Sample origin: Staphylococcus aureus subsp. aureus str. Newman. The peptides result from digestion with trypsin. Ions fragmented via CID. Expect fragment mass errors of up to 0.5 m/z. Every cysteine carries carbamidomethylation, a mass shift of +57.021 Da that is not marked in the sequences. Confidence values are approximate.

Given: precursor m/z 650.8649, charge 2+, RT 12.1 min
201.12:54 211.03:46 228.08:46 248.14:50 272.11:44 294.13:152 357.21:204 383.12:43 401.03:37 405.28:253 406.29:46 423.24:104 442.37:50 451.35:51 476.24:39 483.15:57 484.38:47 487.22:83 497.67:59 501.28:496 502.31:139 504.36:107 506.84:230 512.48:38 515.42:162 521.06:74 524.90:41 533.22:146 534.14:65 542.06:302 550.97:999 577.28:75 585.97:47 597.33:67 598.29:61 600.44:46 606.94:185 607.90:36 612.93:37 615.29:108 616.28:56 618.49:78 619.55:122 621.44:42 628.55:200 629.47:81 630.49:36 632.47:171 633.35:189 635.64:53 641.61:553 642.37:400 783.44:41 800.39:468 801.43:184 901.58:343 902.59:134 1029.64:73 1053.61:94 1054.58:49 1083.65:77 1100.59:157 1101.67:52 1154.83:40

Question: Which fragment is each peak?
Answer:
248.14 y2
901.58 y9
451.35 y9^2
1029.64 y10
515.42 y10^2
1100.59 y11
550.97 y11^2
201.12 b2
272.11 b3
1053.61 b11
1083.65 y11-NH3
383.12 b4-NH3
501.28 y5 or b5
800.39 y8 or b8
641.61 precursor-H2O^2
902.59 y9+i
1054.58 b11+i
1101.67 y11+i

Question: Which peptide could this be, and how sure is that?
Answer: SIAQTGNKPGVTK 98%